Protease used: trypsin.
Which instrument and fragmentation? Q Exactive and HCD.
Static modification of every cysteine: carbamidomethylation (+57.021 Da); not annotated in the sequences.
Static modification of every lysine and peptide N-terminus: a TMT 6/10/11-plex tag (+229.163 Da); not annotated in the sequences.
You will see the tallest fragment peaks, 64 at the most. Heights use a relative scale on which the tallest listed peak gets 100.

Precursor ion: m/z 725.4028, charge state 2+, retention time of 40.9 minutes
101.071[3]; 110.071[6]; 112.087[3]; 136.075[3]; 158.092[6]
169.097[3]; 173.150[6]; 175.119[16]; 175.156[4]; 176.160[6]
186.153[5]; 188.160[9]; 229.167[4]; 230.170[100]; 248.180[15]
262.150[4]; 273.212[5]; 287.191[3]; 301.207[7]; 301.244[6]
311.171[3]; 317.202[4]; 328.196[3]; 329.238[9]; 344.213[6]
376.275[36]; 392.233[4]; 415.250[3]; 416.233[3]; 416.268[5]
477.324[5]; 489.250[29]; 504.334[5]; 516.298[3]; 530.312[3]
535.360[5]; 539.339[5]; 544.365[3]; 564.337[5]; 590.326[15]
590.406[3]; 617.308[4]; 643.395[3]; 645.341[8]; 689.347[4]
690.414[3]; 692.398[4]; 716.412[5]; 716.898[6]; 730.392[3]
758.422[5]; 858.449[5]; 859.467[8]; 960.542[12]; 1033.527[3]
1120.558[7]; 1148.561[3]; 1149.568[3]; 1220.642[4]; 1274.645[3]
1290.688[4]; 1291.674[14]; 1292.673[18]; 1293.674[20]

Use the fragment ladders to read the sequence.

The precursor ion (m/z 725.4028, charge 2+) has a neutral mass of 1448.791 Da.

With water plus a proton (19.018) as the starting point, the y ladder from the C-terminus reads:
y1 376.275: +357.257 = K(+229.16)
y3 564.337: +188.062 = possibly G + M, or S + T (order not shown)
y4 692.398: +128.061 = Q
Last y ion to MH+: 757.40 = a gap (residues unknown)

b ladder as read from the N-terminus, with a proton (1.007) as the base:
b1 344.213: +343.206 = N with the terminal +229.16
b2 415.250: +71.037 = A
b3 516.298: +101.048 = T
b4 645.341: +129.043 = E
b5 758.422: +113.081 = L/I

Combined: NATELQ[188.062]K. These steps give only the mass of each gap. Each L may be isoleucine.

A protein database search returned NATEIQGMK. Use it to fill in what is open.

GM weighs 188.062, for the gap of 188.062.
The whole peptide comes to 1448.806 Da, against 1448.791 measured.

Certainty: 90%
Fragment ions: 376.275 is y1; 564.337 is y3; 692.398 is y4; 344.213 is b1; 415.250 is b2; 516.298 is b3; 645.341 is b4; 758.422 is b5; 716.412 is prec-H2O(2+); 716.898 is prec-NH3(2+); 101.071 is imm Q; 230.170 is cleaved tag
Likely also present: VSGGITDSSAGLR (2+, m/z 724.90): 175.119 is y1; 416.268 is b2; 530.312 is b4; 590.326 is y6; 643.395 is b5; 859.467 is b7; 1033.527 is y11; 1120.558 is y12